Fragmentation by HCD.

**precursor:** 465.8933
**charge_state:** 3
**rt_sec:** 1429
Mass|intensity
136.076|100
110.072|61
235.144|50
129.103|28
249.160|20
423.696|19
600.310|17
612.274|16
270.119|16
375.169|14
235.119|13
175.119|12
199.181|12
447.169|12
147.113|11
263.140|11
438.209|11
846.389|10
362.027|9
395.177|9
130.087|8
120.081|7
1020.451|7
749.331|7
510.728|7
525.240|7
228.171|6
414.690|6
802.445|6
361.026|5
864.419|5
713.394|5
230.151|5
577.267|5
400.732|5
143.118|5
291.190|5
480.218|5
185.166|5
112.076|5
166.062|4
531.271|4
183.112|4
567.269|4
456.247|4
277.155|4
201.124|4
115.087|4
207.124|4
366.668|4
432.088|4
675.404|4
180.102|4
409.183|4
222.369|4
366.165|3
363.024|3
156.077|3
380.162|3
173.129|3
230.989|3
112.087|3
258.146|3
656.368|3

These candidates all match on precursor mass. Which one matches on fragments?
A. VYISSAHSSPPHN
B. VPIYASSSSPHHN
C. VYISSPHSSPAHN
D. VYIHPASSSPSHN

C, VYISSPHSSPAHN. Tally of matched b and y ions: 7 for A, 1 for B, 12 for C and 5 for D.

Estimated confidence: very strong, 99%
Interpreted peaks: {"immonium H": 110.072, "immonium Y": 136.076, "IS-CO internal": 173.129, "IS-H2O internal": 183.112, "IS internal": 201.124, "PH-CO internal": 207.124, "PH internal": 235.119, "a2": 235.144, "YI-CO internal": 249.160, "b2": 263.140, "y2": 270.119, "YI internal": 277.155, "y7-H2O++": 366.165, "y7++": 375.169, "SSPH internal": 409.183, "y8-H2O++": 414.690, "y8++": 423.696, "y4": 438.209, "y10++": 510.728, "y5": 525.240, "y11++": 567.269, "y6": 612.274, "y7": 749.331, "y8": 846.389, "y10": 1020.451}